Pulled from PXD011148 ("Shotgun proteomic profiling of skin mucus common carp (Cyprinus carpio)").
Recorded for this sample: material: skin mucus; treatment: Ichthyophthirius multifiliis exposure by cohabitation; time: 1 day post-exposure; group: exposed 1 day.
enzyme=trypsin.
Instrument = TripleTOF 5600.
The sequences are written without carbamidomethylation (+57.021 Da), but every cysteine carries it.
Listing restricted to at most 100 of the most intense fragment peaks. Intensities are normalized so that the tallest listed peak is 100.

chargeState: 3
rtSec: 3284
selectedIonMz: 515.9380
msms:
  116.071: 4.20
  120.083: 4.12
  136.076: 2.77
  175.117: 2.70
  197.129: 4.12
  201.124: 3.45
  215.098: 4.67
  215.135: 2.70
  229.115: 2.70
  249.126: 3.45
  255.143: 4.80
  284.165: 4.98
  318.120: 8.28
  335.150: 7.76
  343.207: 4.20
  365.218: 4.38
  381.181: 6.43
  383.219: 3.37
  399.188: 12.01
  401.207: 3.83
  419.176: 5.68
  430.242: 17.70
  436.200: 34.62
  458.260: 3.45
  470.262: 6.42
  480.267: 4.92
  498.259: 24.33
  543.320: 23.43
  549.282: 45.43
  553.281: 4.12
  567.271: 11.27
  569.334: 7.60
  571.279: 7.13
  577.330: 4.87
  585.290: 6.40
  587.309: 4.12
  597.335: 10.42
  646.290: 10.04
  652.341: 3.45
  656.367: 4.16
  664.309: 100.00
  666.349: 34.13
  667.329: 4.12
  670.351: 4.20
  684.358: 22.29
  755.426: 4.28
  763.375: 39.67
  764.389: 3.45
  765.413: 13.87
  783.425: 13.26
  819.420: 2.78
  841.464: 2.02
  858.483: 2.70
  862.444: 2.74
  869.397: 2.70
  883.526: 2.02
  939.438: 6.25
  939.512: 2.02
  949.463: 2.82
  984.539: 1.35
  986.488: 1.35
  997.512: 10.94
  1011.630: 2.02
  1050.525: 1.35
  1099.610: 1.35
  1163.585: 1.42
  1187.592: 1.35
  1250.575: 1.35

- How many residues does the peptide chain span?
  14 residues in total.

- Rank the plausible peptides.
  VPVSDVSVVDLTCR
ID confidence: firm
Other contenders: none

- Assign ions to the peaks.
  664.309 = y5, 549.282 = y4, 763.375 = y6, 436.200 = y3, 666.349 = b7-H2O, 498.259 = b5, 684.358 = b7, 765.413 = b8-H2O, 783.425 = b8, 399.188 = int PVSD, 997.512 = b10, 597.335 = b6, 646.290 = y5-H2O, 318.120 = y2-NH3, 335.150 = y2, 569.334 = a6, 470.262 = a5, 585.290 = int PVSDVS, 419.176 = y3-NH3, 365.218 = b4-H2O, 656.367 = a7, 197.129 = b2, 401.207 = int VSDV, 949.463 = y8, 862.444 = y7, 175.117 = y1, 1163.585 = y10

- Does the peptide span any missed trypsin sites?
  None.